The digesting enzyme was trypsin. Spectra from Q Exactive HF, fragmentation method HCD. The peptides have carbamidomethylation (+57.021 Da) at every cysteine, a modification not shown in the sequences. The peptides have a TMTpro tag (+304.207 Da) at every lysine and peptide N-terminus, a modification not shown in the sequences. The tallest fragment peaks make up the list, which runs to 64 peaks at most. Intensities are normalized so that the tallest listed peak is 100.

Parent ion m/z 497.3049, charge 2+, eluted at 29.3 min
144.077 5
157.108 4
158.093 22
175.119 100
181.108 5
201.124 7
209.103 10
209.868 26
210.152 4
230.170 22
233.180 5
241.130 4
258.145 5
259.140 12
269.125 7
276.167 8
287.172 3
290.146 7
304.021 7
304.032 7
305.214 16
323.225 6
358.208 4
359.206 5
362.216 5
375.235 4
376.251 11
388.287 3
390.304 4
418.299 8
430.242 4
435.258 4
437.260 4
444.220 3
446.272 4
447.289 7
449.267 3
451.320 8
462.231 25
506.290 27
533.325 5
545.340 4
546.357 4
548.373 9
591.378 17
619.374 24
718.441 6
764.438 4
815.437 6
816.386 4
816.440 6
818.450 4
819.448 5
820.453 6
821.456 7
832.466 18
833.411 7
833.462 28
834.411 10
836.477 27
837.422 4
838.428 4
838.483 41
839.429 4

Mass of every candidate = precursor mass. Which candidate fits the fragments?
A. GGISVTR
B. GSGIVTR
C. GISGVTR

The answer is B. Ion matches (b and y): 5 for A, 8 for B and 5 for C.

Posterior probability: 95%
Explained peaks:
- y1-H2O, 157.108
- y1-NH3, 158.093
- y1, 175.119
- internal SGI, 258.145
- y2-NH3, 259.140
- y2, 276.167
- whole tag, 305.214
- y3-NH3, 358.208
- y3, 375.235
- b2, 449.267
- b3, 506.290
- y5, 545.340
- a4, 591.378
- b4, 619.374
- b5, 718.441